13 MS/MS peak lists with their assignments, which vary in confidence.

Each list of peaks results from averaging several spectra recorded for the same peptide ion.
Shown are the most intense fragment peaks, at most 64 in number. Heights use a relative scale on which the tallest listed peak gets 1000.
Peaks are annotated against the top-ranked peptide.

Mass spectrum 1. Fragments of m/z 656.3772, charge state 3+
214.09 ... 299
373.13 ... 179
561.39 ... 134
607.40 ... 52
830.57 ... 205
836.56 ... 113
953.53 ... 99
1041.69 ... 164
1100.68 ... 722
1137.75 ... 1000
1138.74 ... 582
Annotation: b3-H2O+ (214.09), y7+ or b9+ (830.57), y10+ or b12+ (1137.75)
Leading candidate: SSGLGSDLLPPLSLVLDKR
How sure: weak
Alternative assignments: none

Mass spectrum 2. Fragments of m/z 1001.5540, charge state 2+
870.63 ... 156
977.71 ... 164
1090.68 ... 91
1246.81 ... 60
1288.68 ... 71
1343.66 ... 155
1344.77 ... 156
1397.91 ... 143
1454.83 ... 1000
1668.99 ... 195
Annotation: y8+ (977.71), y9+ +I (1090.68), y12+ +SYG (1397.91), y13+ +G (1454.83), y15+ +TI (1668.99), y16++ +A (870.63), b12+ (1344.77)
Leading candidate: VYATIGSYGIYRPLSITK
How sure: strong
Alternative assignments: none

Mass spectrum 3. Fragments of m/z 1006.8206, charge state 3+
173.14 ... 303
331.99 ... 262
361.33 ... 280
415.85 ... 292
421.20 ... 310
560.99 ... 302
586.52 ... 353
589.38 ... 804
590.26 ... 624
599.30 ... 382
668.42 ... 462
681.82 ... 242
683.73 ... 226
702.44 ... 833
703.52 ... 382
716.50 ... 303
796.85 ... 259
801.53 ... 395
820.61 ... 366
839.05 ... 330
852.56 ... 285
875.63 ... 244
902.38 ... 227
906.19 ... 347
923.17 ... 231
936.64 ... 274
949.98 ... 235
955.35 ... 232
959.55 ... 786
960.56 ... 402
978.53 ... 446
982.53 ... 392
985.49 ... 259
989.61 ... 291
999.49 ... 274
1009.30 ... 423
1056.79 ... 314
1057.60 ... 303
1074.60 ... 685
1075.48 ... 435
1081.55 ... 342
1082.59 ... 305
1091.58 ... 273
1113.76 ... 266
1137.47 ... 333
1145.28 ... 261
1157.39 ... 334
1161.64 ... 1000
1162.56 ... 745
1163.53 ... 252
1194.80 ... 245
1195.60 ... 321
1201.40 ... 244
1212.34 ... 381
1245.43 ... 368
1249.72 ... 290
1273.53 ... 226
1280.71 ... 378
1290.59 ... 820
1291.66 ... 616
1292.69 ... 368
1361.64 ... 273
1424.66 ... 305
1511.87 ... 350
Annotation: y3+ +EGR (361.33), y5+ +NN (589.38), y6+ +I (702.44), y7+ +V (801.53), y9+ +GT (959.55), y10+ +D (1074.60), y11+ +S (1161.64), y12+ +E (1290.59), y13+ +A (1361.64), b2+ +TA (173.14), b9+ (982.53), b10+ +V (1081.55), b11+ +L (1194.80), b16-H2O++ (820.61), y6+ iso1 (703.52), y9+ iso1 (960.56), y10+ iso1 (1075.48), y11+ iso1 (1162.56), y12+ iso1 (1291.66)
Leading candidate: TAIMEN(deam)AHLVLSAASFAESDGTVINNEGR
How sure: very strong
Alternative assignments: none

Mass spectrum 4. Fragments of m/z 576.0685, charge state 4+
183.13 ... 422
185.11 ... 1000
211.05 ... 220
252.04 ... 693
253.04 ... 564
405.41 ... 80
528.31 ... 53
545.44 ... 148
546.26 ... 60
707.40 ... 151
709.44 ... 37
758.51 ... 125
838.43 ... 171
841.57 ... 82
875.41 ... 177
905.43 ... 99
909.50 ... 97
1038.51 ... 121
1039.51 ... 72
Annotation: y6+ (707.40), y7+ +M (838.43), y8+ +A (909.50), y9+ +E (1038.51), a2+ (185.11), b4-H2O+ or y3-NH3+ (405.41), y9+ iso1 (1039.51)
Leading candidate: VLPLNELKDKLEAMEGVQFK
How sure: strong
Alternative assignments: none

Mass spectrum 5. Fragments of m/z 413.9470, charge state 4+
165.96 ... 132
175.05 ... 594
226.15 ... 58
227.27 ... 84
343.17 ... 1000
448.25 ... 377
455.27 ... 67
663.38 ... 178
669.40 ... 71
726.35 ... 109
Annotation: y1+ +R (175.05), y3+ +PA (343.17), b3+ +YHF (448.25), y4-H2O++ (227.27)
Leading candidate: YHFEQSSTTTQPAR
How sure: weak
Alternative assignments: none

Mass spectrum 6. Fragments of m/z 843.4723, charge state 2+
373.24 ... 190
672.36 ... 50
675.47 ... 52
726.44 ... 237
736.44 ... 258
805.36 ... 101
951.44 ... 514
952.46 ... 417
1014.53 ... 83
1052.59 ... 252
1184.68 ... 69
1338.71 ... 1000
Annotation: y3+ +ILK (373.24), y8+ (1014.53), y10+ +IG (1184.68), y12+ +PG (1338.71), y13++ +L (726.44), b7+ (672.36)
Leading candidate: YALPGIGNNWQVILK
How sure: strong
Alternative assignments: none

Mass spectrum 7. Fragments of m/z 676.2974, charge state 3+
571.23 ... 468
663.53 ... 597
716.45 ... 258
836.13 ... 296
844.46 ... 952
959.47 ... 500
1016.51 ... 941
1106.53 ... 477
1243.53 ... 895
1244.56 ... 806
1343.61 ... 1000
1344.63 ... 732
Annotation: y7+ (844.46), y8+ +N(deam) (959.47), y9+ +G (1016.51), y12+ +PTE (1343.61), b4+ (571.23), b12-H2O++ (716.45), y12+ iso1 (1344.63)
Leading candidate: YYDELPTEGN(deam)EHGQAFR
How sure: strong
Alternative assignments: none

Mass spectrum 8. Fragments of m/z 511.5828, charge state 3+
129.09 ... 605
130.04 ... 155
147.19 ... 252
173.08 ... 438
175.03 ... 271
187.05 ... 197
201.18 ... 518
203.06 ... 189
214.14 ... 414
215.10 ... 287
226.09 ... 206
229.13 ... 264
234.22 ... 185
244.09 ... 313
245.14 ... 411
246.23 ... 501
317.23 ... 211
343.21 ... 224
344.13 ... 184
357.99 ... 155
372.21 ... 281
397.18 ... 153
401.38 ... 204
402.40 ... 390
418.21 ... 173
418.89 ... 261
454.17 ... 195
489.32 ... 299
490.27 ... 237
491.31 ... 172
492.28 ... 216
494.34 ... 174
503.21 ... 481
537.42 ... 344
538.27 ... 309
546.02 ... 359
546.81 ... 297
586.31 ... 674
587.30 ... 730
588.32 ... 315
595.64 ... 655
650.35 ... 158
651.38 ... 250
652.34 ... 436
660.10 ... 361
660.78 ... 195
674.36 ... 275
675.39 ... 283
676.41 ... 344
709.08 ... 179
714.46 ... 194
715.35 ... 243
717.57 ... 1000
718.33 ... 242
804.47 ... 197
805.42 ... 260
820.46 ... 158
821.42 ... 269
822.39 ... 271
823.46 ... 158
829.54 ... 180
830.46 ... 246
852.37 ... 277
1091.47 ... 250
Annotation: y1+ +R (175.03), y2+ +A (246.23), y5+ +PEN(deam) (587.30), y6+ +K (715.35), y7+ +D (830.46), y8++ +F (489.32), y9+ +N (1091.47), y10++ +V (595.64), y11++ +E (660.10), y12++ +N (717.57), b2+ +VN (214.14), y2-NH3+ (229.13), b3+ or y3-H2O+ (343.21), y5+ iso1 (588.32)
Leading candidate: VNEVNFDKPEN(deam)AR
How sure: strong
Alternative assignments: none

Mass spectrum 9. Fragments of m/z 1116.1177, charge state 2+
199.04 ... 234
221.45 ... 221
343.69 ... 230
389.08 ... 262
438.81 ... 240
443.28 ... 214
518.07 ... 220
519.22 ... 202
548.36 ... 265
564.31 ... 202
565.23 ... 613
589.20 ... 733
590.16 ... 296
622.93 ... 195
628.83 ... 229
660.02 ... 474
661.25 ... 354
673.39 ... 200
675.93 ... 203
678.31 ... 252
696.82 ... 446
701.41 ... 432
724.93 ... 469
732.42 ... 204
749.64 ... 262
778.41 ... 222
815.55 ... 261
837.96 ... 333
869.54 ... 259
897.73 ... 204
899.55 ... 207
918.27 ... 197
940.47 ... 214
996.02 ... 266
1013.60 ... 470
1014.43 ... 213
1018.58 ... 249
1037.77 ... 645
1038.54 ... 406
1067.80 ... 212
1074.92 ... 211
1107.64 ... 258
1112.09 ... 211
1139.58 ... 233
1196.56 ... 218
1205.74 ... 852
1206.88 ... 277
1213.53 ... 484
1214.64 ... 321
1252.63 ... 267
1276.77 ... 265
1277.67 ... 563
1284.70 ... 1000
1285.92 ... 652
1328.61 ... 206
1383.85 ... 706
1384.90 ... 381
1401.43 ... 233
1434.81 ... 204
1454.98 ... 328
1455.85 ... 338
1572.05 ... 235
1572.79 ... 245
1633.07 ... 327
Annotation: y9+ (1013.60), y11+ +VT (1213.53), y12+ +A (1284.70), y13+ +V (1383.85), y14+ +A (1454.98), b5+ (565.23), b6+ +L (678.31), b10+ (1018.58), y8-NH3+ (899.55), b5-NH3+ (548.36), y9+ iso1 (1014.43), y11+ iso1 (1214.64), y13+ iso1 (1384.90), y14+ iso1 (1455.85)
Leading candidate: SYSNILVAVAVTPESQQLLAK
How sure: strong
Alternative assignments: none

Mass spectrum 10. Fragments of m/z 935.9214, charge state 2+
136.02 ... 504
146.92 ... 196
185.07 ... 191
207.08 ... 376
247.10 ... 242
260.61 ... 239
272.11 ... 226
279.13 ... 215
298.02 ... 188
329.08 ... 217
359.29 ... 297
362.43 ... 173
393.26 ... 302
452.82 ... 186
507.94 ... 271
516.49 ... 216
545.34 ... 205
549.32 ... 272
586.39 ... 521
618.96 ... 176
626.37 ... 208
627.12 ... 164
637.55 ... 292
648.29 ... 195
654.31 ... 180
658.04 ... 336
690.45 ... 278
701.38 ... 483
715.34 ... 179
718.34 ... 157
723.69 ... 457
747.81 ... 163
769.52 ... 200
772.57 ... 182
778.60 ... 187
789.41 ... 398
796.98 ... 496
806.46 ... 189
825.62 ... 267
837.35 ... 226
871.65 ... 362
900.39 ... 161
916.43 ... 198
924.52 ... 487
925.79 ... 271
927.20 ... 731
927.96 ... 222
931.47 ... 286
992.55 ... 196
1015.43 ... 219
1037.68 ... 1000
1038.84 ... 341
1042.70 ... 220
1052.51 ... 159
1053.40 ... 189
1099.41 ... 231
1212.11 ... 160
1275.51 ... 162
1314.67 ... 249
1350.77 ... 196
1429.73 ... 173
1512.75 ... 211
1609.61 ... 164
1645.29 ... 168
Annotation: y2+ +PR (272.11), y3+ +S (359.29), y5+ +NI (586.39), y7+ +NH (837.35), y8+ +S (924.52), y9+ +L (1037.68), y11+ +NY (1314.67), y11++ (658.04), y12+ +D (1429.73), y12++ (715.34), y13++ +Y (796.98), b2+ +YD (279.13), b12+ (1512.75), b5-NH3+ (654.31), a6+ (806.46), precursor-H2O++ (927.20), y9+ iso1 (1038.84)
Leading candidate: YDYDNYLSNHNISPR
How sure: very strong
Alternative assignments: none

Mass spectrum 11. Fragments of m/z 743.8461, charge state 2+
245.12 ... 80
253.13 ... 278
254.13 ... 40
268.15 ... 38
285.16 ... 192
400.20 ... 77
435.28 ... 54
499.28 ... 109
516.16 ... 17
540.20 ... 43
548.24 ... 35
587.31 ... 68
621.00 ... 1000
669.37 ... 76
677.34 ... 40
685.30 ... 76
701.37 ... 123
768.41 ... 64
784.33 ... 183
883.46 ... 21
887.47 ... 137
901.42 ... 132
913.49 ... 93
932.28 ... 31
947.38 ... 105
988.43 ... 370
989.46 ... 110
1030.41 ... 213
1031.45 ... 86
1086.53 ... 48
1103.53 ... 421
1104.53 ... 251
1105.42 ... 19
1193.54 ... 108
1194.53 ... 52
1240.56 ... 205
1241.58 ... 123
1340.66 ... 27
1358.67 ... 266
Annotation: y5+ (701.37), y7+ +SV (887.47), y8+ +T (988.43), y9+ +D (1103.53), y10+ +H (1240.56), y10++ (621.00), b4+ (499.28), b8+ (901.42), b9+ +E (1030.41), b10+ +Y (1193.54), b11+ +F (1340.66), y7-H2O++ (435.28), y9-NH3+ (1086.53), y11-H2O++ (685.30), b6-H2O+ (669.37), b7-H2O+ (768.41), b8-H2O+ (883.46), y8+ iso1 (989.46), b9+ iso1 (1031.45), y9+ iso1 (1104.53), b10+ iso1 (1194.53), y10+ iso1 (1241.58)
Leading candidate: VFHDTSVDEYFK
How sure: very strong
Alternative assignments: none

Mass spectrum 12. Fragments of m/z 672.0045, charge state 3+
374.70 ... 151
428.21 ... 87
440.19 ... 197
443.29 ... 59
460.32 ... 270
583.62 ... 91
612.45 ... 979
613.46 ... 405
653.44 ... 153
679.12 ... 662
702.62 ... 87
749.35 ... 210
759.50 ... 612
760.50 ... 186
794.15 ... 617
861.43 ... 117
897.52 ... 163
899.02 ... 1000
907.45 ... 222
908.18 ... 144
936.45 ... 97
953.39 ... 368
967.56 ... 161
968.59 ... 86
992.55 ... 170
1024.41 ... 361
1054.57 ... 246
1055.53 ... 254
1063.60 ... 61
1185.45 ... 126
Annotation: y5+ (612.45), y6+ +F (759.50), y8+ +AH (967.56), y9+ +S (1054.57), y12++ +SSQ (679.12), y14++ +DD (794.15), y16++ +QV (907.45), b4+ (428.21), y5+ iso1 (613.46), y6+ iso1 (760.50), y8+ iso1 (968.59)
Leading candidate: TVQVDDSSQSAHFPLQVR
How sure: strong
Alternative assignments: none

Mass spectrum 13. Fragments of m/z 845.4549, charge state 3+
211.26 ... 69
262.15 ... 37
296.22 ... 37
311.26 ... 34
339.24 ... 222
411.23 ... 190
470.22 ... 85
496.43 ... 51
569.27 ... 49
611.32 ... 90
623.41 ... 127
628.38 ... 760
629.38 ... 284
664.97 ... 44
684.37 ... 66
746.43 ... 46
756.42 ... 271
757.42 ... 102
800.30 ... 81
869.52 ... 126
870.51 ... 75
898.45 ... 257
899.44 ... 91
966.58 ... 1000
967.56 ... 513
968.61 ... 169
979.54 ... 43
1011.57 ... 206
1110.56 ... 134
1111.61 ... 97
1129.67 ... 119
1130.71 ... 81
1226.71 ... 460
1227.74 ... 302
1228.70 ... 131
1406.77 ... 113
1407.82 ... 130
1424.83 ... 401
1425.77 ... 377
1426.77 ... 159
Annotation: y6+ (628.38), y7+ +Q (756.42), y8+ +L (869.52), y9+ +P (966.58), y10+ +Y (1129.67), y11+ +P (1226.71), y13+ +PT (1424.83), b7+ (684.37), b9+ +DV (898.45), b10+ +L (1011.57), b11+ +V (1110.56), y6-NH3+ (611.32), y13-H2O+ (1406.77), y13-NH3+ (1407.82), b5-H2O+ (470.22), y6+ iso1 (629.38), y7+ iso1 (757.42), y8+ iso1 (870.51), b9+ iso1 (899.44), y9+ iso1 (967.56), y10+ iso1 (1130.71), y11+ iso1 (1227.74), y13+ iso1 (1425.77)
Leading candidate: SLDGDPVDVLVPTPYPLQPGSVIR
How sure: strong
Alternative assignments: none

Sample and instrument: The sample analysed here came from Escherichia coli. The fragmentation method was HCD. The fragment scans are low resolution (about ±0.5 m/z).